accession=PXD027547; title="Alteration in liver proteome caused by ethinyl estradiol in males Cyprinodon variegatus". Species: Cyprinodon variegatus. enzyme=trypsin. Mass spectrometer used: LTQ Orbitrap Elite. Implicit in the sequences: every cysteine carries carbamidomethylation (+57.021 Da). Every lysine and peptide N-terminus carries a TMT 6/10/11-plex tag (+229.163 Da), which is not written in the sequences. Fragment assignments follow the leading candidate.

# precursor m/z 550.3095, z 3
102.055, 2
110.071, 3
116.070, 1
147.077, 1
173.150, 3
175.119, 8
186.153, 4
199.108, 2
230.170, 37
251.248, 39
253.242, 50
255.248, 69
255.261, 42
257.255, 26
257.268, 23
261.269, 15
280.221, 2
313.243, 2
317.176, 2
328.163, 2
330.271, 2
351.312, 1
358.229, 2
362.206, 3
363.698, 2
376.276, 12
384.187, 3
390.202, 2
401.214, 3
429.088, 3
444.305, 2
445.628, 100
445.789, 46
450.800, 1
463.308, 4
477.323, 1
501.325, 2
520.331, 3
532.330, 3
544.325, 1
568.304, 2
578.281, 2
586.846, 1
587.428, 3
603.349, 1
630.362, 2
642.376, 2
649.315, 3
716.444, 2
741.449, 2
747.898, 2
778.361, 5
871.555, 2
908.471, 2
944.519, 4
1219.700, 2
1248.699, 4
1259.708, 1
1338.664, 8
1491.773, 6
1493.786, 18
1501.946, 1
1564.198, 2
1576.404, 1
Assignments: 175.119 is y1 +R, 401.214 is y3 +PE, 871.555 is y5 +LK, 586.846 is y8^2 +TAE, 1259.708 is y9 +S, 630.362 is y9^2, 390.202 is b1 +C, 578.281 is b3 +ST, 649.315 is b4 +A, 778.361 is b5 +E, 1248.699 is b7 +LK, 384.187 is y3-17, 741.449 is y4-17, 362.206 is a1, 102.055 is immonium E, 230.170 is intact tag
Shortlist:
- CSTAELKPER - fairly confident
Modifications: only the fixed ones
Formula: C64[13C]8H123N17[15N]2O22S
Theoretical neutral mass: 1647.9020 Da
Matched intensity: 13%
Bonds covered: 7 of 9
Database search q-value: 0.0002
Neutral mass: 1647.907 Da
Residues whose order the peaks leave open: L6-K7, P8-E9